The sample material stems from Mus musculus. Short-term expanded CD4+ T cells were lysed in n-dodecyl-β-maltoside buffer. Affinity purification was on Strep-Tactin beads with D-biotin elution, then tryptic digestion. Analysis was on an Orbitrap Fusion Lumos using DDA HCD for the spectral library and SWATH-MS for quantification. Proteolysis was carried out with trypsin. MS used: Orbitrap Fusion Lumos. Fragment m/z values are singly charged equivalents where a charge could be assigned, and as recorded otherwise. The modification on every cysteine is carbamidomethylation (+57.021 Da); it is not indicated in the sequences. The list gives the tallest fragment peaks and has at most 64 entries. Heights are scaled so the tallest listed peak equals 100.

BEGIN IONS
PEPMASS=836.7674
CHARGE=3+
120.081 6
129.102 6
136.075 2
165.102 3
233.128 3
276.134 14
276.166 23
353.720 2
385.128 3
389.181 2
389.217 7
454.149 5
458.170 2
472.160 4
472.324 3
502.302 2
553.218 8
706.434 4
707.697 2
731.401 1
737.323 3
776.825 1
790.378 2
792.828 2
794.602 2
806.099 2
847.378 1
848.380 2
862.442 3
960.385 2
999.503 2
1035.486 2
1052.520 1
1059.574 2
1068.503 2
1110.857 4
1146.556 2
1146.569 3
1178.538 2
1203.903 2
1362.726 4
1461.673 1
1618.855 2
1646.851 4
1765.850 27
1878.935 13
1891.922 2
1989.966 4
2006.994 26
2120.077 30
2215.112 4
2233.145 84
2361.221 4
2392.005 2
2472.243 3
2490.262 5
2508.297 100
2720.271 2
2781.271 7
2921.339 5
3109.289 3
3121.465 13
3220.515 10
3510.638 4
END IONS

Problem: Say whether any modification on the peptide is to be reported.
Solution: Negative.

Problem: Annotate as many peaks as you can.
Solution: y2 +TR 276.166 | y6 731.401 | y7 +M 862.442 | y8 +H 999.503 | y9 +F 1146.569 | y14 1765.850 | y15 +L 1878.935 | y16 +Q 2006.994 | y17 +I 2120.077 | y19 +QI 2361.221 | b2 +FQ 276.134 | b3 +I 389.217 | b4 +I 502.302 | b11 1362.726 | b13 +FH 1646.851 | b15 +MN 1891.922 | b18 +ILD 2233.145 | y16-NH3 1989.966 | b18-H2O 2215.112 | a13 1618.855 | parent 2508.297 | immonium F 120.081

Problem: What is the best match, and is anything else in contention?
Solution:
- FQIIQLPNRHDFHMNILDTR 0.99

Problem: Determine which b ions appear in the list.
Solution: b2, b3, b4, b11, b13, b15 and b18.

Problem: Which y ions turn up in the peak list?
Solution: y2, y6, y7, y8, y9, y14, y15, y16, y17 and y19.

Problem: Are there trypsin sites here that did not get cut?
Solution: The missed-cleavage count is 1, with no cut after R9.

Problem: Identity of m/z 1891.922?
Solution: It is b15 at m/z 1891.922: the first 15 residues (FQIIQLPNRHDFHMN), charge 1+.